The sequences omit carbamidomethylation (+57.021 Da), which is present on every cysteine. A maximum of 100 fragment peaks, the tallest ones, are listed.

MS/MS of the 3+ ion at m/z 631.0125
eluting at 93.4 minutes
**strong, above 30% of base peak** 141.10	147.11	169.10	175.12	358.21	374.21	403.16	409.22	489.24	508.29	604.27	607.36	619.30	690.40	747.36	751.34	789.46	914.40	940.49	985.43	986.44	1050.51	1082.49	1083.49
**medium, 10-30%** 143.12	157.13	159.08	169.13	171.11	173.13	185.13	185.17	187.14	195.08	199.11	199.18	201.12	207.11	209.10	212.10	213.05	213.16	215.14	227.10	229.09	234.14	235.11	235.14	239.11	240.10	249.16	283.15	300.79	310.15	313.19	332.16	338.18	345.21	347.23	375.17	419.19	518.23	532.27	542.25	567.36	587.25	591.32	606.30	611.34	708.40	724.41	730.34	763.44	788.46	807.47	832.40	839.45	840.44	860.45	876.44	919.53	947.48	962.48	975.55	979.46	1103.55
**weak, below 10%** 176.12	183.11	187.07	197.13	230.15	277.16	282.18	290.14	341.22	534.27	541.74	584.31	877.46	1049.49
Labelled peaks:
y1: 147.11
b3-17^2: 171.11
b2: 230.15
y2: 234.14
b3-17: 341.22
y3: 347.23
b10^2: 584.31
y5: 611.34
y6: 724.41
b7: 788.46
y7: 839.45
y8: 940.49
y9: 1103.55
Top hit: KTKPVSFYTDITYLSK (prob. 90%)
Precursor error: +1.0 ppm | Share of listed intensity explained: 10% | Bonds covered: 9 of 15 | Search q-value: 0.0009

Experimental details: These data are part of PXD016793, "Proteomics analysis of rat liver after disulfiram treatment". The biological source of the sample is Rattus norvegicus. Sample details: strain: Sprague-Dawley; material: liver; treatment: none (standard diet alone); dose: 0 mg/kg body weight; medium: standard diet; time: 12 weeks. Protein digestion was performed with trypsin. Which instrument and fragmentation? Q Exactive and HCD.